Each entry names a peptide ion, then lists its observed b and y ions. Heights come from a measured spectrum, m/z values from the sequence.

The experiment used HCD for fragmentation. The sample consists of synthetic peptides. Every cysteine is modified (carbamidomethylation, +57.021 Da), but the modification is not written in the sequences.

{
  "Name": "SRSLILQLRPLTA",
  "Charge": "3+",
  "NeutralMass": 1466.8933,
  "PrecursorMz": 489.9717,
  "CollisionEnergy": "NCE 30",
  "data": [[191.103, 0.190, "y2"], [279.174, 0.040, "y5 2+"], [331.172, 0.030, "b3"], [401.239, 0.050, "y4"], [444.257, 0.320, "b4"], [534.338, 0.310, "b9 2+"], [557.341, 1.000, "y5"], [582.864, 0.060, "b10 2+"], [639.406, 0.790, "b11 2+"], [670.425, 0.680, "y6"], [689.930, 0.460, "b12 2+"], [690.938, 0.070, "y12 2+"], [798.483, 0.430, "y7"], [911.567, 0.080, "y8"]]
}

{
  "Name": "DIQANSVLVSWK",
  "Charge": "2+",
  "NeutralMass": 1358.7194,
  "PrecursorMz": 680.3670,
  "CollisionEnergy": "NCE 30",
  "data": [[147.113, 0.230, "y1"], [229.118, 0.450, "b2"], [333.192, 0.200, "y2"], [357.177, 0.450, "b3"], [420.224, 0.940, "y3"], [428.214, 0.170, "b4"], [519.293, 0.400, "y4"], [542.257, 0.030, "b5"], [566.311, 0.070, "y10 2+"], [629.289, 0.060, "b6"], [632.377, 0.550, "y5"], [728.357, 0.030, "b7"], [731.445, 0.250, "y6"], [818.477, 0.370, "y7"], [841.441, 0.040, "b8"], [932.520, 0.720, "y8"], [1003.557, 1.000, "y9"], [1131.616, 0.390, "y10"]]
}

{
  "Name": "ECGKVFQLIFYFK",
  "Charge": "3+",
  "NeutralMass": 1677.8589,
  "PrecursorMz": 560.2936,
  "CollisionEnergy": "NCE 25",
  "data": [[147.113, 0.060, "y1"], [290.081, 0.060, "b2"], [294.181, 0.140, "y2"], [302.660, 0.050, "y4 2+"], [359.202, 0.120, "y5 2+"], [415.744, 0.030, "y6 2+"], [425.200, 0.040, "b7 2+"], [457.245, 0.180, "y3"], [479.773, 0.020, "y7 2+"], [481.742, 0.070, "b8 2+"], [553.308, 0.020, "y8 2+"], [574.265, 0.010, "b5"], [604.313, 1.000, "y4"], [666.889, 0.020, "y10 2+"], [695.400, 0.420, "y11 2+"], [717.397, 0.680, "y5"], [721.334, 0.030, "b6"], [775.415, 0.100, "y12 2+"], [830.481, 0.470, "y6"], [849.392, 0.040, "b7"], [958.540, 0.060, "y7"], [962.476, 0.050, "b8"], [1105.608, 0.020, "y8"], [1204.677, 0.020, "y9"]]
}

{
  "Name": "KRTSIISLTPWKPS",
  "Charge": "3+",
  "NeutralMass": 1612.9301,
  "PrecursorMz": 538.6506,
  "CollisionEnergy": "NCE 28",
  "data": [[106.050, 0.020, "y1"], [203.103, 0.280, "y2"], [293.687, 0.030, "b5 2+"], [307.668, 0.560, "y5 2+"], [331.198, 0.130, "y3"], [350.229, 0.150, "b6 2+"], [358.192, 0.210, "y6 2+"], [393.745, 0.160, "b7 2+"], [450.287, 0.270, "b8 2+"], [500.811, 0.410, "b9 2+"], [517.277, 0.050, "y4"], [549.338, 0.020, "b10 2+"], [586.367, 0.180, "b5"], [614.330, 1.000, "y5"], [642.377, 0.030, "b11 2+"], [699.451, 0.200, "b6"], [706.425, 0.090, "b12 2+"], [715.377, 0.300, "y6"], [786.483, 0.190, "b7"], [828.461, 0.050, "y7"], [899.567, 0.130, "b8"], [915.493, 0.150, "y8"], [1000.615, 0.110, "b9"], [1283.747, 0.020, "b11"]]
}

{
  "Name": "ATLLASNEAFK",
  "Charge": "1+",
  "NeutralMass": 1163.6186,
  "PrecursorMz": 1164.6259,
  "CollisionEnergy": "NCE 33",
  "data": [[147.113, 0.145, "y1"], [173.092, 0.096, "b2"], [286.176, 0.385, "b3"], [294.181, 0.410, "y2"], [365.218, 0.422, "y3"], [399.260, 0.578, "b4"], [470.297, 0.313, "b5"], [494.261, 0.410, "y4"], [557.329, 0.096, "b6"], [608.304, 0.554, "y5"], [671.372, 0.084, "b7"], [695.336, 1.000, "y6"], [766.373, 0.747, "y7"], [800.415, 0.530, "b8"], [871.452, 0.157, "b9"], [879.457, 0.289, "y8"], [992.541, 0.157, "y9"]]
}

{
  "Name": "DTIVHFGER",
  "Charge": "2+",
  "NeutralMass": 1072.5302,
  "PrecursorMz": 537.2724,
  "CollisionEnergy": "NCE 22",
  "data": [[175.119, 0.140, "y1"], [217.082, 0.160, "b2"], [304.162, 0.010, "y2"], [323.159, 0.210, "y5 2+"], [330.166, 0.470, "b3"], [361.183, 0.170, "y3"], [372.693, 0.380, "y6 2+"], [429.234, 0.660, "b4"], [479.759, 0.370, "y8 2+"], [508.251, 0.410, "y4"], [566.293, 0.230, "b5"], [645.310, 1.000, "y5"], [713.362, 0.110, "b6"], [744.379, 0.590, "y6"], [857.463, 0.130, "y7"], [899.426, 0.080, "b8"]]
}

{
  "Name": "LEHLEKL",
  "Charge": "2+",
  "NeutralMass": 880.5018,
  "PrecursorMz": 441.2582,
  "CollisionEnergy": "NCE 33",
  "data": [[132.102, 0.580, "y1"], [243.134, 0.210, "b2"], [260.197, 0.340, "y2"], [320.195, 0.550, "y5 2+"], [375.711, 0.160, "b6 2+"], [380.193, 1.000, "b3"], [384.716, 0.160, "y6 2+"], [389.239, 0.170, "y3"], [493.277, 0.140, "b4"], [502.324, 0.170, "y4"], [622.320, 0.200, "b5"], [639.382, 0.430, "y5"], [750.414, 0.110, "b6"], [768.425, 0.300, "y6"]]
}

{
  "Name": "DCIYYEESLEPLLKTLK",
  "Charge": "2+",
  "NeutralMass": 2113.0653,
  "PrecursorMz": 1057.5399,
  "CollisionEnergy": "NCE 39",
  "data": [[147.113, 0.060, "y1"], [260.197, 0.050, "y2"], [276.065, 1.000, "b2"], [361.245, 0.100, "y3"], [389.149, 0.340, "b3"], [489.340, 0.130, "y4"], [552.212, 0.060, "b4"], [602.424, 0.080, "y5"], [812.560, 0.170, "y7"], [941.603, 0.020, "y8"], [1054.687, 0.010, "y9"], [1141.719, 0.030, "y10"], [1270.762, 0.020, "y11"]]
}